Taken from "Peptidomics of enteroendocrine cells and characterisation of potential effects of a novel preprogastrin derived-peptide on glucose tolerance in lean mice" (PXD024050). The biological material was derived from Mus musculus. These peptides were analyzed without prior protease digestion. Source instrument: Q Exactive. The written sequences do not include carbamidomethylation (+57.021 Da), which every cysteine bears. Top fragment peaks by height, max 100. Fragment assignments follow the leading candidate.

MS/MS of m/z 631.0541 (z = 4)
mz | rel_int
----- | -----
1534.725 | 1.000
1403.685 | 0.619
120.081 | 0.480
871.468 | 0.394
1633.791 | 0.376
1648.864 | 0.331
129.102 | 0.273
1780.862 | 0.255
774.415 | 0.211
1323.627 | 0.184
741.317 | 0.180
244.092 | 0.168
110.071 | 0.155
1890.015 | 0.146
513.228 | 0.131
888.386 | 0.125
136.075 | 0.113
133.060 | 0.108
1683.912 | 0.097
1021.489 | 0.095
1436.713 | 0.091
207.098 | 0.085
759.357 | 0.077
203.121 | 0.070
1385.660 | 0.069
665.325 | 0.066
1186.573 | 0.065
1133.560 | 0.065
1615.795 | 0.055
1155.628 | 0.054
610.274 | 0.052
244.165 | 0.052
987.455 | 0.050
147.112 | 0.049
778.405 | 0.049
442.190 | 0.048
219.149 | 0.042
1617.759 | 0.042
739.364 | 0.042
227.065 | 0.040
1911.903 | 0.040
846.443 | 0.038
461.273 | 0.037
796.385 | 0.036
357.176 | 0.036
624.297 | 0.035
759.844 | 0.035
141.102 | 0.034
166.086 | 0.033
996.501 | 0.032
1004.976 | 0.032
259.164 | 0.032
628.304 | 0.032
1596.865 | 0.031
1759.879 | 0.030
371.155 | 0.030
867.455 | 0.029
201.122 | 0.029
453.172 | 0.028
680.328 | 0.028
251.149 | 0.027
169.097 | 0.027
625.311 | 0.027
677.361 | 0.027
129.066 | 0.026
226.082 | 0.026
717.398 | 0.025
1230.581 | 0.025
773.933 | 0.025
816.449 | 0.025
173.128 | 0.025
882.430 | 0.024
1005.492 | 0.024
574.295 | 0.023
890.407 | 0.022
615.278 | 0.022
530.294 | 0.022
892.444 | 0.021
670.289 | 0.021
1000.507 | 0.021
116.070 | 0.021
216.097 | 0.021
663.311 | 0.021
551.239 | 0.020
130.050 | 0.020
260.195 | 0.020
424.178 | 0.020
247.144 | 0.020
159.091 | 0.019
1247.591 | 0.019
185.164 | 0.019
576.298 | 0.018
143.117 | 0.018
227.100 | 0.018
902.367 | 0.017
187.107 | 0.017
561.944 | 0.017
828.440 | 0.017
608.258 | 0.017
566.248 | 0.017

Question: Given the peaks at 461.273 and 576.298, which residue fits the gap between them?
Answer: A difference of 115.025 is observed; it matches aspartate (D), residue mass 115.027.

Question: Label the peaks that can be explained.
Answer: 147.112: y1 +K; 260.195: y2 +L; 461.273: y4 +NS; 576.298: y5 +D; 739.364: y6 +Y; 867.455: y7 +K; 996.501: y8 +E; 1133.560: y9 +H; 1247.591: y10 +N; 624.297: y10++; 1403.685: y12 +GV; 1534.725: y13 +M; 1633.791: y14 +V; 1780.862: y15 +F; 1911.903: y16 +M; 1004.976: y17++ +P; 169.097: b2 +AP; 442.190: b5 +SAD; 513.228: b6 +A; 610.274: b7 +P; 741.317: b8 +M; 888.386: b9 +F; 987.455: b10 +V; 129.102: y1-H2O; 1230.581: y10-NH3; 665.325: y11-NH3++; 1385.660: y12-H2O; 759.357: y13-NH3++; 1615.795: y14-H2O; 882.430: y15-NH3++; 424.178: b5-H2O; 141.102: a2; 173.128: int(SL-CO); 201.122: int(SL); 219.149: int(FV-CO); 247.144: int(FV); 371.155: int(PSAD); 110.071: H immonium; 120.081: F immonium; 136.075: Y immonium

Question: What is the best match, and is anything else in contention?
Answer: APSADAPMFVMGVNHEKYDNSLK (almost certain)